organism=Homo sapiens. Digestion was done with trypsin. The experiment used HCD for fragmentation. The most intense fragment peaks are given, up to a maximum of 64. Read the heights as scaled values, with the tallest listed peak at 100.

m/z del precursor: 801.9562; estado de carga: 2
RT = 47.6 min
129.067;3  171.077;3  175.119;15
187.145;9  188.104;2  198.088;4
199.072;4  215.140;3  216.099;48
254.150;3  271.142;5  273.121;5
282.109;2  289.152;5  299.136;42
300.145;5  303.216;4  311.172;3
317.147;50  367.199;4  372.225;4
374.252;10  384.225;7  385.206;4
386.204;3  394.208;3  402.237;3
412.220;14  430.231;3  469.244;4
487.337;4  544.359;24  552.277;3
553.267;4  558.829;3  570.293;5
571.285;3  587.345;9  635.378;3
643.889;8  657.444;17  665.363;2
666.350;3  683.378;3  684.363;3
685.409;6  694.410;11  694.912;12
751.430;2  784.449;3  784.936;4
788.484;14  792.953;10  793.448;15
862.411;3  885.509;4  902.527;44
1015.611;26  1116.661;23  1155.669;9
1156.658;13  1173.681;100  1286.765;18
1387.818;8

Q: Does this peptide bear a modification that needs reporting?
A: The answer is no.

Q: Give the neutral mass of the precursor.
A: Neutral mass = 2 × (m/z − 1.00728) = 1601.898 Da.

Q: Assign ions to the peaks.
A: y1 +R at 175.119 | y2 +K at 303.216 | y3 +A at 374.252 | y4 +L at 487.337 | y5 +G at 544.359 | y6 +L at 657.444 | y7 +M at 788.484 | y8 +N at 902.527 | y9 +L at 1015.611 | y10 +T at 1116.661 | y10 2+ at 558.829 | y11 +G at 1173.681 | y11 2+ at 587.345 | y12 +I at 1286.765 | y12 2+ at 643.889 | y13 +T at 1387.818 | y13 2+ at 694.410 | y14 2+ +N at 751.430 | b2 +TN at 216.099 | b3 +T at 317.147 | b4 +I at 430.231 | y11-H2O at 1155.669 | y11-NH3 at 1156.658 | y12-NH3 2+ at 635.378 | y13-H2O 2+ at 685.409 | b2-H2O at 198.088 | b2-NH3 at 199.072 | b3-H2O at 299.136 | b4-H2O at 412.220 | b5-H2O at 469.244 | b6-H2O at 570.293 | b7-H2O at 683.378 | b7-NH3 at 684.363 | a2 at 188.104 | a3 at 289.152 | a4 at 402.237 | parent-H2O 2+ at 792.953 | parent-NH3 2+ at 793.448 | int. TI-CO at 187.145 | int. TI at 215.140 | int. NTIG at 386.204 | y13 2+ 13C at 694.912

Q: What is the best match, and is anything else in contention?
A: TNTIGTLNMLGLAKR [secure]

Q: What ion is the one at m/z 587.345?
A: The peak at m/z 587.345 comes from y11 2+, that is, the last 11 residues (GTLNMLGLAKR), charge 2+.